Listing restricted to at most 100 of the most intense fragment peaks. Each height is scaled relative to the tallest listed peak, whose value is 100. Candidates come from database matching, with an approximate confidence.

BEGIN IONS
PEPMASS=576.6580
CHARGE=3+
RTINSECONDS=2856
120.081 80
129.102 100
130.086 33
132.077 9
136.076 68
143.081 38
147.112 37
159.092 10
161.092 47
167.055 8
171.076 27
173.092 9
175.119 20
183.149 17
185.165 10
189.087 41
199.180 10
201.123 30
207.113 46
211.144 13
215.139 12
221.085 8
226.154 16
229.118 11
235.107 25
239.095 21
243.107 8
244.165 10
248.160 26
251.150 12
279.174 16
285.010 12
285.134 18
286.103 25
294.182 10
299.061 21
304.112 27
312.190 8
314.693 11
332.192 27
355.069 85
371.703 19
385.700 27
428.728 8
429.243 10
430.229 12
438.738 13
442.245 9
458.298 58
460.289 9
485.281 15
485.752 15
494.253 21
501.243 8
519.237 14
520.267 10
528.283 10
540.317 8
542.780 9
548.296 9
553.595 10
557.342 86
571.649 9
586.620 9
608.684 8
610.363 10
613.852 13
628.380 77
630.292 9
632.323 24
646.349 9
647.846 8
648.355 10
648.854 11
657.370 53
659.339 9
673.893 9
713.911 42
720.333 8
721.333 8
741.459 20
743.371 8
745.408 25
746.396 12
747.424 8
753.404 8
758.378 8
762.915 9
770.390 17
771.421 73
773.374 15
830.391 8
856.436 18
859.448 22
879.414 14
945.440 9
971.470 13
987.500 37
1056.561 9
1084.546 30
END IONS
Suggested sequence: AYFHLLNQIAPKGQK
Reliability: 99%
Not ruled out: n/a
Modified residues: none; Mass error: +0.2 ppm; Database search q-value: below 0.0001; Neutral mass: 1726.952 Da; Order taken from the database: A1-Y2, G13-Q14
Peak identities:
- 120.081: F immonium
- 129.102: y(1)-H2O+
- 130.086: y(1)-NH3+
- 136.076: Y immonium
- 147.112: y(1)+
- 207.113: a(2)+
- 235.107: b(2)+
- 279.174: y(5)++
- 314.693: y(6)++
- 332.192: y(3)+
- 430.229: b(7)++
- 460.289: y(4)+
- 494.253: b(8)++
- 519.237: b(4)+
- 540.317: y(5)-NH3+
- 557.342: y(5)+
- 628.380: y(6)+
- 632.323: b(5)+
- 673.893: y(12)++
- 741.459: y(7)+
- 745.408: b(6)+
- 747.424: y(13)++
- 859.448: b(7)+
- 987.500: b(8)+

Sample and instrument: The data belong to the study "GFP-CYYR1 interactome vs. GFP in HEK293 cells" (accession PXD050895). Species sampled: Homo sapiens. Sample conditions: strain: HEK293; material: cell lysate; extract: GFP-Trap affinity pull-down. Protein digestion was performed with trypsin. MS2 spectra: HCD, acquired on Q Exactive HF-X.